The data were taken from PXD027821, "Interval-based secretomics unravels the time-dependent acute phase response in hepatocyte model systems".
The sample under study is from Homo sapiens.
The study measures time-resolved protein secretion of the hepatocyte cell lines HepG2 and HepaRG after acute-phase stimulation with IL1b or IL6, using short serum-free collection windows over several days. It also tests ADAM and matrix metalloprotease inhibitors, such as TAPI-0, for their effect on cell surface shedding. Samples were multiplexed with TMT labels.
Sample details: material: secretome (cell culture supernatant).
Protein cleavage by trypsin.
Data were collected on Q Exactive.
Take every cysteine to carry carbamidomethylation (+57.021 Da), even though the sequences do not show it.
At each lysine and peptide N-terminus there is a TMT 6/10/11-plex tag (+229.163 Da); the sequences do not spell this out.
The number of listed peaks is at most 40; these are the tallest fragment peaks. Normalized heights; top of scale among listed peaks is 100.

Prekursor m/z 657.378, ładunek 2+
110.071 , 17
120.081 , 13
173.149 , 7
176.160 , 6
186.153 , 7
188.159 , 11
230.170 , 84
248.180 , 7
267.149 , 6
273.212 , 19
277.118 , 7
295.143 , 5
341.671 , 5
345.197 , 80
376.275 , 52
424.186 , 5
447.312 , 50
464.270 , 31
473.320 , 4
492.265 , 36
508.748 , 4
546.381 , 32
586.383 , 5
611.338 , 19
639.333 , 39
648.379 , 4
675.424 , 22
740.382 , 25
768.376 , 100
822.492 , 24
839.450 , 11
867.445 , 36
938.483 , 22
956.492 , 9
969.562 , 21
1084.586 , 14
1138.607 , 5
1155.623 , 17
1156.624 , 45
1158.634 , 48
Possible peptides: {"DFFEVAK": 0.99}
PTMs: only the fixed ones; Chemical formula: C57[13C]8H98N10[15N]2O16; Explained intensity: 76%; Bonds covered: 6 of 6; Source protein: Exocyst complex component 1 (EXOC1, Q9NV70); Organism: Homo sapiens
Matched peaks:
mz,ion
120.081,imm F
230.170,intact tag
267.149,int FF-CO
277.118,int FE
295.143,int FF
345.197,b(1)
376.275,y(1)
424.186,int FFE
447.312,y(2)
464.270,a(2)
492.265,b(2)
546.381,y(3)
611.338,a(3)
639.333,b(3)
648.379,prec-H2O 2+
675.424,y(4)
740.382,a(4)
768.376,b(4)
822.492,y(5)
839.450,a(5)
867.445,b(5)
938.483,b(6)
969.562,y(6)